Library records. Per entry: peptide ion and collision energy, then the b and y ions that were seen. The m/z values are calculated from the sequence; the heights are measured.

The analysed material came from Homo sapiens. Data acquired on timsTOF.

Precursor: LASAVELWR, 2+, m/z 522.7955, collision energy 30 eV
[272.160, 0.33] b3,
[343.198, 0.16] b4,
[361.198, 0.23] y2,
[442.266, 0.11] b5,
[474.282, 0.24] y3,
[571.309, 0.15] b6,
[603.325, 0.66] y4,
[684.393, 0.12] b7,
[702.393, 0.51] y5,
[773.430, 0.56] y6,
[860.462, 1.00] y7,
[931.500, 0.60] y8

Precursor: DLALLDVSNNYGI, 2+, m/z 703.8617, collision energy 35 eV
[229.118, 0.78] b2,
[300.155, 0.58] b3,
[413.239, 0.93] b4,
[580.273, 0.81] y5,
[641.350, 0.71] b6,
[667.305, 1.00] y6,
[740.419, 0.47] b7,
[994.484, 0.51] y9,
[1055.537, 0.83] b10

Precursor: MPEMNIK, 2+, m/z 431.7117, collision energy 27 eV
[260.197, 0.04] y2,
[358.143, 0.15] b3,
[374.240, 0.19] y3,
[489.184, 0.03] b4,
[505.280, 0.46] y4,
[603.227, 0.07] b5,
[634.323, 0.51] y5,
[716.311, 0.06] b6,
[731.376, 1.00] y6

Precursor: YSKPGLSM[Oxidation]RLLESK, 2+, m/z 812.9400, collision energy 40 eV
[251.103, 0.58] b2,
[476.250, 0.85] b4,
[646.356, 1.00] b6,
[1149.609, 0.37] b10,
[1149.630, 0.73] y10,
[1262.693, 0.62] b11,
[1374.777, 0.52] y12

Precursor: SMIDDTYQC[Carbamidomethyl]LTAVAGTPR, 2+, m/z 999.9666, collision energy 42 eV
[272.172, 0.44] y2,
[373.219, 0.69] y3,
[430.241, 0.46] y4,
[501.278, 1.00] y5,
[562.218, 0.27] b5,
[600.346, 0.21] y6,
[663.265, 0.69] b6,
[671.383, 0.13] y7,
[772.431, 0.60] y8,
[826.329, 0.58] b7,
[885.515, 0.33] y9,
[954.387, 0.33] b8,
[1045.546, 0.18] y10,
[1114.418, 0.43] b9,
[1173.604, 0.25] y11,
[1336.668, 0.48] y12,
[1498.655, 0.19] b13

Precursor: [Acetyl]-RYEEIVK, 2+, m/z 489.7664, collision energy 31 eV
[246.181, 0.19] y2,
[359.265, 0.16] y3,
[362.182, 0.23] b2,
[488.308, 0.12] y4,
[491.225, 0.20] b3,
[617.350, 0.23] y5,
[620.267, 0.97] b4,
[733.352, 1.00] b5,
[780.414, 0.20] y6,
[832.420, 0.36] b6

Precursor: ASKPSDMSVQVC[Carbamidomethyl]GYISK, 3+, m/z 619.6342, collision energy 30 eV
[234.145, 0.39] y2,
[364.176, 0.76] y6^2+,
[477.739, 0.40] y8^2+,
[527.273, 1.00] y9^2+,
[567.314, 0.64] y5,
[586.283, 0.71] b6,
[717.324, 0.64] b7,
[727.344, 0.88] y6,
[804.356, 0.80] b8,
[826.413, 0.86] y7,
[849.913, 0.58] y15^2+,
[893.429, 0.45] y16^2+,
[903.424, 0.21] b9,
[954.471, 0.55] y8,
[1031.483, 0.51] b10,
[1130.551, 0.28] b11

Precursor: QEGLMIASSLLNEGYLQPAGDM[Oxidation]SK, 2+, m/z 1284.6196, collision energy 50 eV
[381.180, 0.55] y3,
[553.229, 0.70] y5,
[672.339, 0.44] b6,
[721.319, 0.50] y7,
[743.376, 1.00] b7,
[849.377, 0.64] y8,
[917.440, 0.74] b9,
[962.461, 0.34] y9,
[1125.525, 0.47] y10,
[1182.546, 0.41] y11,
[1425.631, 0.43] y13

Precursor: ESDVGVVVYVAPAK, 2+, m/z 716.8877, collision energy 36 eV
[315.203, 0.60] y3,
[332.109, 0.81] b3,
[386.240, 0.54] y4,
[431.177, 0.39] b4,
[485.308, 0.56] y5,
[488.199, 0.38] b5,
[587.267, 0.17] b6,
[648.372, 0.19] y6,
[686.336, 0.50] b7,
[747.440, 0.79] y7,
[785.404, 0.32] b8,
[846.508, 0.58] y8,
[945.577, 0.30] y9,
[948.467, 0.37] b9,
[1002.598, 1.00] y10,
[1047.536, 0.32] b10,
[1101.667, 0.30] y11,
[1118.573, 0.64] b11,
[1216.694, 0.22] y12

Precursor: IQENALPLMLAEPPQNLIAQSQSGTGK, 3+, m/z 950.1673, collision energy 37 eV
[545.299, 0.39] y11^2+,
[556.273, 0.40] b5,
[577.294, 0.26] y6,
[664.326, 0.28] y7,
[669.357, 0.28] b6,
[763.402, 0.46] y15^2+,
[792.385, 0.38] y8,
[827.923, 0.29] y16^2+,
[863.422, 0.25] y9,
[863.442, 0.37] y17^2+,
[879.493, 0.26] b8,
[919.984, 1.00] y18^2+,
[976.506, 0.26] y10,
[1010.534, 0.21] b9,
[1089.590, 0.31] y11,
[1090.573, 0.30] y21^2+,
[1147.115, 0.67] y22^2+,
[1323.698, 0.24] b12,
[1428.744, 0.39] y14,
[1525.797, 0.21] y15

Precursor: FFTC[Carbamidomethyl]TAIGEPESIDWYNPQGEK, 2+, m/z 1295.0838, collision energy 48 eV
[333.177, 0.75] y3,
[556.222, 0.48] b4,
[558.288, 0.80] y5,
[657.270, 0.41] b5,
[672.331, 0.31] y6,
[728.307, 1.00] b6,
[835.394, 0.18] y7,
[841.391, 0.38] b7,
[898.413, 0.33] b8,
[1021.474, 0.49] y8,
[1027.455, 0.84] b9,
[1136.501, 0.66] y9,
[1249.585, 0.29] y10,
[1253.551, 0.22] b11,
[1465.659, 0.25] y12,
[1562.712, 0.32] y13,
[1568.694, 0.34] b14